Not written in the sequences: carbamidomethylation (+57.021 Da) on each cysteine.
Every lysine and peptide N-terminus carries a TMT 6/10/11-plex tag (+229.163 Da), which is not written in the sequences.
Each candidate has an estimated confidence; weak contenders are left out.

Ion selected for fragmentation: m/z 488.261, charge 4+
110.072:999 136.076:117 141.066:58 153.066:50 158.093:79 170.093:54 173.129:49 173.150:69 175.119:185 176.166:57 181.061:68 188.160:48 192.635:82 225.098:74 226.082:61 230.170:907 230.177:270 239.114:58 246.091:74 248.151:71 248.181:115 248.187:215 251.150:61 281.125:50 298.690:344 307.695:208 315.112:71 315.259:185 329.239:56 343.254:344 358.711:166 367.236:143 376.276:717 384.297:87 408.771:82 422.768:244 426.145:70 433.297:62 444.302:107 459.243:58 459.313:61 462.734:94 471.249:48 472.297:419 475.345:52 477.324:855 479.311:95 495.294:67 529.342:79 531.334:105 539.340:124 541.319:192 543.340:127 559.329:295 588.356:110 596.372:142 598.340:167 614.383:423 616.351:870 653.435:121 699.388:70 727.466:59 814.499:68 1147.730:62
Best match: LESGMQNM[+15.9949]SIHTK
P(correct): 65%
Other possibilities: LESGM[+15.9949]QNMSIHTK 30%
Protein: Keratin, type II cytoskeletal 8 (KRT8, P05787)
Position in protein: 402-414
Observed mass: 1949.015 Da
Peaks accounted for for the first candidate: [(110.072, "H immonium"), (230.170, "cleaved tag"), (616.351, "b4"), (477.324, "y2"), (376.276, "y1"), (614.383, "y3"), (472.297, "b2"), (298.690, "y3-18^2+"), (343.254, "b1"), (559.329, "b3"), (307.695, "y3^2+"), (541.319, "b3-18"), (315.259, "a1"), (598.340, "b4-18"), (596.372, "y3-18"), (588.356, "a4"), (444.302, "a2"), (531.334, "a3"), (814.499, "y5"), (251.150, "int(IH)"), (459.313, "y2-18"), (727.466, "y4"), (239.114, "int(HT)")]

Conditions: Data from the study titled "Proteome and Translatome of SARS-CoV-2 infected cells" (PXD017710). Sample from Homo sapiens. Conditions of this sample: run type: fraction series; material: cells; fraction: 6. Cleavage enzyme: trypsin. Data were collected with HCD fragmentation on Q Exactive HF.